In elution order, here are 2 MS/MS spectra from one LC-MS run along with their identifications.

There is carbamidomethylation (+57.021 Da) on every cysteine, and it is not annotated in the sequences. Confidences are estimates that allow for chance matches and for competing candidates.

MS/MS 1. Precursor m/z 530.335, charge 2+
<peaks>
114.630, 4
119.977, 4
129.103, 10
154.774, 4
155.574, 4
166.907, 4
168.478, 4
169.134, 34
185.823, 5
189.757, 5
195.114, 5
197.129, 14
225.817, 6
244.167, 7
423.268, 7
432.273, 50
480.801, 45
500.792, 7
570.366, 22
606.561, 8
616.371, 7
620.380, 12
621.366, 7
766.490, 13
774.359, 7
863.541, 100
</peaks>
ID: VPPPVPTKPK, probability 99%
Calculated monoisotopic mass: 1058.6488 Da; Share of listed intensity explained: 81%; Bonds covered: 5 of 9
Peak labels: 863.541 is y8; 432.273 is y8²⁺; 480.801 is y9²⁺; 169.134 is a2; 570.366 is y5; 197.129 is b2; 766.490 is y7; 620.380 is internal PPVPTK; 129.103 is y1-H2O; 423.268 is y8-H2O²⁺; 244.167 is y2; 195.114 is internal PP

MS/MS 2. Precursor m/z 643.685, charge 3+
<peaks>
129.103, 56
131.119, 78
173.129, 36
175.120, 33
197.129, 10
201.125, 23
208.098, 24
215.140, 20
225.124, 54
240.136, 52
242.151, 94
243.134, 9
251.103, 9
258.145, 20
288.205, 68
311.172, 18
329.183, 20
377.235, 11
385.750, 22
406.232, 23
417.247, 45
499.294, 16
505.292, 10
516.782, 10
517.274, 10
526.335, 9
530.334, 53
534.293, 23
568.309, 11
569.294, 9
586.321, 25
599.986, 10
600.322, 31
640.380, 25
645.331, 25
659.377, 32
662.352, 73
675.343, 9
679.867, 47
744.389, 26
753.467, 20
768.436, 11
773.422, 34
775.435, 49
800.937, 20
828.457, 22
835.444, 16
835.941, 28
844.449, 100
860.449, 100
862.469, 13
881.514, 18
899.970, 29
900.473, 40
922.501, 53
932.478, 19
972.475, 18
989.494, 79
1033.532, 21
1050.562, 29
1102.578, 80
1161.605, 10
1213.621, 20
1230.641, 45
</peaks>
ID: LQSIEKQLESNEIEIR, probability 99%
Calculated monoisotopic mass: 1928.0215 Da; Share of listed intensity explained: 62%; Bonds covered: 14 of 15
Peak labels: 860.449 is y7; 844.449 is y14²⁺; 242.151 is b2; 1102.578 is y9; 989.494 is y8; 288.205 is y2; 225.124 is b2-NH3; 530.334 is y4; 240.136 is internal EK-H2O; 679.867 is y11²⁺; 417.247 is y3; 1230.641 is y10; 900.473 is y15-NH3²⁺ M+1; 173.129 is internal SI-CO; 773.422 is y6; 175.120 is y1; 659.377 is y5; 899.970 is y15-NH3²⁺; 835.941 is y14-NH3²⁺; 744.389 is y12²⁺; 534.293 is y13³⁺; 201.125 is internal SI; 1213.621 is y10-NH3; 258.145 is internal EK; 215.140 is internal IE-CO; 329.183 is b3; 800.937 is y13²⁺; 972.475 is y8-NH3; 311.172 is b3-H2O; 835.444 is y14-H2O²⁺; 243.134 is internal IE

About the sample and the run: Taxonomy: Homo sapiens. Enzymatic digestion was performed using trypsin. MS/MS fragmentation: HCD.